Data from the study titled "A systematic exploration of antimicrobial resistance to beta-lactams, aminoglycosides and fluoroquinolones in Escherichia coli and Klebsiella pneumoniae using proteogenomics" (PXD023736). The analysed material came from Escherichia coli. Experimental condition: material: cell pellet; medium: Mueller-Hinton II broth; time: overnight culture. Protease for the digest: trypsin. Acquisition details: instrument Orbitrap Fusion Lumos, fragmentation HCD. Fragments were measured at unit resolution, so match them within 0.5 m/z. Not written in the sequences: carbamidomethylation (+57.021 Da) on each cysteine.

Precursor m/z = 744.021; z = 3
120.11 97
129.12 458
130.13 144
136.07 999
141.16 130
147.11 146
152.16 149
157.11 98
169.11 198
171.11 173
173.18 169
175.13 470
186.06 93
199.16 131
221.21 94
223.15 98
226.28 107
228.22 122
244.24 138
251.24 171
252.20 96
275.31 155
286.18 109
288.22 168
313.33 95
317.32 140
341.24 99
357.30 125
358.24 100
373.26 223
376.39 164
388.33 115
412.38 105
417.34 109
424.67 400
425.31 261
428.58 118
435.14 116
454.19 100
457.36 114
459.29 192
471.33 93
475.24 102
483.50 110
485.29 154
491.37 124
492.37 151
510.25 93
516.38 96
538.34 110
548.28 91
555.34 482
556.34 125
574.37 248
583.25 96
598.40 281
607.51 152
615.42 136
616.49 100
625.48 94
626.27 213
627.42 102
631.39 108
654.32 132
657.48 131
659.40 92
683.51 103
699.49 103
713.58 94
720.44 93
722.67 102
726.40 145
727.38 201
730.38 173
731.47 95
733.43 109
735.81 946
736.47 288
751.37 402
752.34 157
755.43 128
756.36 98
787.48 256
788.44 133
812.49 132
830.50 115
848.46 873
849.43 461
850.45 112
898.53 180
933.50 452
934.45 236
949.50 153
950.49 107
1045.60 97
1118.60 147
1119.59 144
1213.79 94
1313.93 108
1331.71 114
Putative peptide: VKAQGDMPAYGYTPPYTDGAK
Probability correct: 98%
Calculated mass: 2229.0412 Da; Intensity explained: 30%; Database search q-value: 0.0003; Observed mass: 2229.041 Da; Residues whose order the peaks leave open: V1-K2, A3-M7, P8-A9, Y10-G11, T17-D18, G19-A20
Annotation: 129.12 (y1-18); 136.07 (immonium Y); 147.11 (y1); 228.22 (b2); 275.31 (y3); 376.39 (y7^2+); 424.67 (y8^2+); 491.37 (y5); 654.32 (y6); 730.38 (b7); 731.47 (b7 iso1); 751.37 (y7); 752.34 (y7 iso1); 848.46 (y8); 849.43 (y8 iso1); 898.53 (b9); 949.50 (y9); 950.49 (y9 iso1); 1118.60 (b11)